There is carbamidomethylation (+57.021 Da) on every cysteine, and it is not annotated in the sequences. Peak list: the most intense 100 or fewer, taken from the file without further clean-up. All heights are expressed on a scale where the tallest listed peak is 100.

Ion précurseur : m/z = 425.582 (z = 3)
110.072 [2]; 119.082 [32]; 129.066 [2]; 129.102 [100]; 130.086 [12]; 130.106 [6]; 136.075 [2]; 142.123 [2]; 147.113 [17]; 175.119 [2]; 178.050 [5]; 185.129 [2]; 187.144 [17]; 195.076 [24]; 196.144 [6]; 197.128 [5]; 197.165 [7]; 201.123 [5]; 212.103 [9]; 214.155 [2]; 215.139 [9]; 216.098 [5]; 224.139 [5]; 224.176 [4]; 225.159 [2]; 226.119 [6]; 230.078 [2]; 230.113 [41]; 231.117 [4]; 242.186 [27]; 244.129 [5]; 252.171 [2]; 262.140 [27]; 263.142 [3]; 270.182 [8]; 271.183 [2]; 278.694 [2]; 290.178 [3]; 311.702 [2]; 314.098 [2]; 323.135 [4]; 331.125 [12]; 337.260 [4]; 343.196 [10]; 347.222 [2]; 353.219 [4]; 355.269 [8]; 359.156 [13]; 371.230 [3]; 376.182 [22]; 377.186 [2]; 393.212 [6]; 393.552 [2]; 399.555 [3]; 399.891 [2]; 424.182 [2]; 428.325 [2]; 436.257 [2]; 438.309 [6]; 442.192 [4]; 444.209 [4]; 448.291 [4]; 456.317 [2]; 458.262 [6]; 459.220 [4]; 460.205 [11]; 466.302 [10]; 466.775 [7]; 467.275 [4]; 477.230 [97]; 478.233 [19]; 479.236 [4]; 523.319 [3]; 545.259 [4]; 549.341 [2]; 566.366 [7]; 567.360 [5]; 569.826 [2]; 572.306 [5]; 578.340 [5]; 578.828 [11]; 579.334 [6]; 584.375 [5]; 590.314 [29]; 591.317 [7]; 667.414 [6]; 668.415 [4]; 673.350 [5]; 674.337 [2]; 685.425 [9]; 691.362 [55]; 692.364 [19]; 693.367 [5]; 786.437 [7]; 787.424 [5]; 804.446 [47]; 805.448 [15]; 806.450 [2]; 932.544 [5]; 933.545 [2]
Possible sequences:
1. KVN(+0.98)KITITNDK 0.98
Formula: C55H99N15O19 | Protein: Heat shock 70 kDa protein 1-like (HSPA1L, P34931) | Location: 499-509 | Taxon: Homo sapiens | Residues whose order the peaks leave open: K1-N3
What each peak is: y1+ +K at 147.113, y2+ +D at 262.140, y3+ +N at 376.182, y4+ +T at 477.230, y5+ +I at 590.314, y6+ +T at 691.362, y7+ +I at 804.446, y8+ +K at 932.544, y8++ at 466.775, b3+ +KVN(+0.98) at 343.196, b5+ +KI at 584.375, b6+ +T at 685.425, y1-H2O+ at 129.102, y1-NH3+ at 130.086, y2-H2O+ at 244.129, y3-NH3+ at 359.156, y4-H2O+ at 459.220, y4-NH3+ at 460.205, y4-H2O++ at 230.113, y5-H2O+ at 572.306, y6-H2O+ at 673.350, y6-NH3+ at 674.337, y7-H2O+ at 786.437, y7-NH3+ at 787.424, y8-NH3++ at 458.262, b5-H2O+ at 566.366, b6-H2O+ at 667.414, IT-CO internal at 187.144, IT-H2O internal at 197.128, IT internal at 215.139, TN internal at 216.098, ND internal at 230.078, KI internal at 242.186, TND internal at 331.125, ITND internal at 444.209, KITI internal at 456.317, y1-H2O+ 13C at 130.106, y2+ 13C at 263.142, y3+ 13C at 377.186, y8++ 13C at 467.275, y4+ 13C at 478.233, y4+ 13C2 at 479.236, y5+ 13C at 591.317, b6-H2O+ 13C at 668.415, y6+ 13C at 692.364, y6+ 13C2 at 693.367, y7+ 13C at 805.448, y7+ 13C2 at 806.450, y8+ 13C at 933.545

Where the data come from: The origin of the sample is Homo sapiens. Fragmentation = HCD.